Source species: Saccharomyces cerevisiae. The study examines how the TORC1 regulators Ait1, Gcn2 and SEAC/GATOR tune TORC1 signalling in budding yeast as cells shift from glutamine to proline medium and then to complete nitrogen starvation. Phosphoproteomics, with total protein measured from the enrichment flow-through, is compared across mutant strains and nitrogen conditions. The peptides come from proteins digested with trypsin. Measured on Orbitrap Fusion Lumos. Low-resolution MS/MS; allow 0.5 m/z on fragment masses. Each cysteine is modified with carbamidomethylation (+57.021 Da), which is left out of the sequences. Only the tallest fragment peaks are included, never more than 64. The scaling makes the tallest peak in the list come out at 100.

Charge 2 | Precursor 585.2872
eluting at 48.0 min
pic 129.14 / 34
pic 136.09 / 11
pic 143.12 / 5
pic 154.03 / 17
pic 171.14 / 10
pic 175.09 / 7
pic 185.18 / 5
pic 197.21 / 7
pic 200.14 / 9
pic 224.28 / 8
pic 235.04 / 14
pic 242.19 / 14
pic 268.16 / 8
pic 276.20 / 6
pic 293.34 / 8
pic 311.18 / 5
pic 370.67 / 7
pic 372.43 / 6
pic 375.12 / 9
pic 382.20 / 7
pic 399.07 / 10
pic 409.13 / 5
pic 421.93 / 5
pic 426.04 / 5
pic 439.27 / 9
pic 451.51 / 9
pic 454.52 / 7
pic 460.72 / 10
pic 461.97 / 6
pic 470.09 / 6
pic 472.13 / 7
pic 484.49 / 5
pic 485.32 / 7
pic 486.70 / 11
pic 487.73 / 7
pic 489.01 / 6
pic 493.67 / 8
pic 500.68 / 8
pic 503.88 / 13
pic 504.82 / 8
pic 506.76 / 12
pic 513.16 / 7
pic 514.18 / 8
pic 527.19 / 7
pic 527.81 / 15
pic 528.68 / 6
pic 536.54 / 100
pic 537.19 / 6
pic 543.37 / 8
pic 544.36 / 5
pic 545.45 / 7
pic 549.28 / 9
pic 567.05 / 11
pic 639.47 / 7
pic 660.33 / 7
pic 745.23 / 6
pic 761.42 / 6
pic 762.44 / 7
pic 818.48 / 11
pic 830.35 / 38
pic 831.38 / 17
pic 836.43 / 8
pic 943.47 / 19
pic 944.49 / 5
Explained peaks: y1 (175.09) | y2 (276.20) | y3 (375.12) | y6 (761.42) | b2 (242.19) | b3 (409.13) | b4 (537.19) | y7-H3PO4 (830.35) | y8-H3PO4 (943.47) | b2-H2O (224.28) | b3-H3PO4 (311.18) | b4-H3PO4 (439.27) | prec-H3PO4++ (536.54) | y7-H3PO4 isotope (831.38) | y8-H3PO4 isotope (944.49)
Candidate sequences:
1. KIS(ph)QEEVTR | near certain
Modifications: phosphorylation on S3
Chemical formula: C45H81N14O20P
Protein: tRNA pseudouridine(38/39) synthase (DEG1, P31115)
Position in protein: 66-74
Organism: Saccharomyces cerevisiae
Neutral mass: 1168.560 Da
Order taken from the database: K1-I2